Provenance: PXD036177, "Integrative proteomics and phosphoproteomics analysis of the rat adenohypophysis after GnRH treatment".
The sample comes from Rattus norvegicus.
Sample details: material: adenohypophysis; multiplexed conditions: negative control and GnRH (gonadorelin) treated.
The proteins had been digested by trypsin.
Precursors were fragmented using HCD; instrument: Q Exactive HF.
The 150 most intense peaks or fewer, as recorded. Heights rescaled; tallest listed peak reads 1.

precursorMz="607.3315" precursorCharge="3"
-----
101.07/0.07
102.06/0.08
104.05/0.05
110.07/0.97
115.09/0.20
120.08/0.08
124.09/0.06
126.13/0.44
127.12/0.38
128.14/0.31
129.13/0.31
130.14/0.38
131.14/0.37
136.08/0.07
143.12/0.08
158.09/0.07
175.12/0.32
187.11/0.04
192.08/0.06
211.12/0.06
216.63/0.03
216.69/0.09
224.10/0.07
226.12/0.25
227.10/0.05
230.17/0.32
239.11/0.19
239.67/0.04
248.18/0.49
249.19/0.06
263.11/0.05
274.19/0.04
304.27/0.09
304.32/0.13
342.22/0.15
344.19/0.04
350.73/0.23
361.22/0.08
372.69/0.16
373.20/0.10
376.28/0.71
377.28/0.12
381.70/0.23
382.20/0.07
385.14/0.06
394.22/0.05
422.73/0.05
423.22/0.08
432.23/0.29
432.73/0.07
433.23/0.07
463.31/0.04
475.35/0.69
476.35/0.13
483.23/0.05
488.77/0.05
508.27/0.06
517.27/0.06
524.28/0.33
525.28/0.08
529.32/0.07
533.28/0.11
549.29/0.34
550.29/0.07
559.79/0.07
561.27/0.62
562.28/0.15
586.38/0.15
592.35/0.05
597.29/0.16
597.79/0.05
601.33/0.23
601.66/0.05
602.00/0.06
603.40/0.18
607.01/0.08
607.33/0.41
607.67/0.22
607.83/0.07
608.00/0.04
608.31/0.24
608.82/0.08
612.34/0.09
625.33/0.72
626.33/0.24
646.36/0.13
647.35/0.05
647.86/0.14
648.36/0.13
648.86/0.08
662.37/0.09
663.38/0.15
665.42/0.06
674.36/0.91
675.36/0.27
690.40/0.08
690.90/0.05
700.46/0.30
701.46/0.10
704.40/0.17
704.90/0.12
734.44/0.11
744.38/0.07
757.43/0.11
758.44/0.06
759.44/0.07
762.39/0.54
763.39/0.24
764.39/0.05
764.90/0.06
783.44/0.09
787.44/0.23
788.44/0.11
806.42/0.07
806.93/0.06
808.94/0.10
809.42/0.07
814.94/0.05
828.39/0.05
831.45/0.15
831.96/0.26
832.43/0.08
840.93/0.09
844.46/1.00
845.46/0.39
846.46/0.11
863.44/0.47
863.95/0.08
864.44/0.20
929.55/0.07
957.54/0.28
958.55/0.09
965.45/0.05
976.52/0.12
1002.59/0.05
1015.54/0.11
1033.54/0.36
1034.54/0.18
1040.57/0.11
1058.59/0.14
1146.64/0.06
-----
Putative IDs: {"[+229.1629]-SDELLGLTHTYSVR": "99%"}
PTMs: a TMT 6/10/11-plex tag on the N-terminus
Elemental formula: C77[13C]4H131N20[15N]O26
Calculated mass: 1818.9679 Da
Precursor mass error: +2.6 ppm
Matched intensity: 60%
Source protein: Transmembrane 9 superfamily member 1 (Tm9sf1, Q66HF2)
Location: 194-207
Organism: Rattus norvegicus
Residues whose order the peaks leave open: S1-D2
Peak annotations:
mz,ion
175.12,y1
274.19,y2
361.22,y3
524.28,y4
625.33,y5
762.39,y6
381.70,y6²⁺
863.44,y7
976.52,y8
488.77,y8²⁺
1033.54,y9
517.27,y9²⁺
1146.64,y10
432.23,b2
561.27,b3
674.36,b4
787.44,b5
844.46,b6
957.54,b7
1058.59,b8
158.09,y1-NH3
344.19,y3-NH3
744.38,y6-H2O
372.69,y6-H2O²⁺
423.22,y7-H2O²⁺
1015.54,y9-H2O
508.27,y9-H2O²⁺
1040.57,b8-H2O
764.90,b12-H2O²⁺
533.28,a3
646.36,a4
759.44,a5
929.55,a7
601.33,precursor-H2O³⁺
607.33,precursor³⁺
187.11,internal SV
211.12,internal TH-CO
239.11,internal TH
102.06,Imm-E
110.07,Imm-H
136.08,Imm-Y
230.17,whole tag
126.13,reporter ion
127.12,reporter ion
128.14,reporter ion
129.13,reporter ion
130.14,reporter ion
131.14,reporter ion
373.20,y6-H2O²⁺ 13C
433.23,b2 13C
525.28,y4 13C
562.28,b3 13C
601.66,precursor-H2O³⁺ 13C
602.00,precursor-H2O³⁺ 13C2
626.33,y5 13C
675.36,b4 13C
788.44,b5 13C
845.46,b6 13C
846.46,b6 13C2
864.44,y7 13C
958.55,b7 13C
1034.54,y9 13C